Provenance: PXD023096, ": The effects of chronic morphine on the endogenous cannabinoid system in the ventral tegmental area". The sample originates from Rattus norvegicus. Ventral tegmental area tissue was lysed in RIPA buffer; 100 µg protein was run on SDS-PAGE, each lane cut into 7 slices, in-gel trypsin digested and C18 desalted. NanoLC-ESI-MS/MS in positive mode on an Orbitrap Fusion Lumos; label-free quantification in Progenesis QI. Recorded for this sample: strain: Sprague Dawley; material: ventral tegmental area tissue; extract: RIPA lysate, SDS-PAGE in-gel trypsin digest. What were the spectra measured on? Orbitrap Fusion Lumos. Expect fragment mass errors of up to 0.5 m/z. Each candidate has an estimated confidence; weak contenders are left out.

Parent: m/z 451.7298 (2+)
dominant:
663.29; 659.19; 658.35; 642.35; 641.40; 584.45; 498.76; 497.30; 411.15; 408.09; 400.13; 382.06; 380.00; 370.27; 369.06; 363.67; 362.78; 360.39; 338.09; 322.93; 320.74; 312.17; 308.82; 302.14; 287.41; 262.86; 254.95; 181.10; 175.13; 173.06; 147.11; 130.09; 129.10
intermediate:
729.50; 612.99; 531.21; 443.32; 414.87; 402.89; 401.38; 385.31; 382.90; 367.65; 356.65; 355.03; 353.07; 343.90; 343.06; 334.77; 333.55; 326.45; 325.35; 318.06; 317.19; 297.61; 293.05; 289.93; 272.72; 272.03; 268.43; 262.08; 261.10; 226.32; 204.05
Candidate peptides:
- NM[Oxidation]GSPRPK (confident, 99%)
Mods: oxidation on M2 | Chemical formula: C36H63N13O12S | Calculated monoisotopic mass: 901.4440 Da | Protein's organism: Rattus norvegicus
Annotated peaks:
y1: 147.11
y3: 400.13
y4: 497.30
y5: 584.45
y6: 641.40
b2: 262.08
y1-H2O: 129.10
y6 M+1: 642.35